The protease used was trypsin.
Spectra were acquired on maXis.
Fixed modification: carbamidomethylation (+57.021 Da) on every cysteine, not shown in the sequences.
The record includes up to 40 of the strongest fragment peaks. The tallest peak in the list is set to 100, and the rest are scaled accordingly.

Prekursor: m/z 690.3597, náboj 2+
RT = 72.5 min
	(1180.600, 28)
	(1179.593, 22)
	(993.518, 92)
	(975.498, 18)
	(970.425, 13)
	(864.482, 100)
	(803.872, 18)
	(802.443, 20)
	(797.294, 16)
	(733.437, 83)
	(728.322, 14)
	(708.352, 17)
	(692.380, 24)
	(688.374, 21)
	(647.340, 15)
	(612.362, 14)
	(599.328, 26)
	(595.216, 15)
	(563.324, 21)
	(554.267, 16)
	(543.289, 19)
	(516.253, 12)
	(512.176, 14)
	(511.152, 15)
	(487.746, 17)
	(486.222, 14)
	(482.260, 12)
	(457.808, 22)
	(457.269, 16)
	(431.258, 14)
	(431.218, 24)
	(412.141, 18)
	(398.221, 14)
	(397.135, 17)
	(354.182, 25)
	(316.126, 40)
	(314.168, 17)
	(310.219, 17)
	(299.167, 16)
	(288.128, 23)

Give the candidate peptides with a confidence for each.
SLWEMGLQLFR (confidence 0.99)

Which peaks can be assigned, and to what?
563.324 y4 | 733.437 y6 | 864.482 y7 | 993.518 y8 | 1179.593 y9 | 516.253 b4 | 975.498 y8-H2O | 1180.600 y9 iso1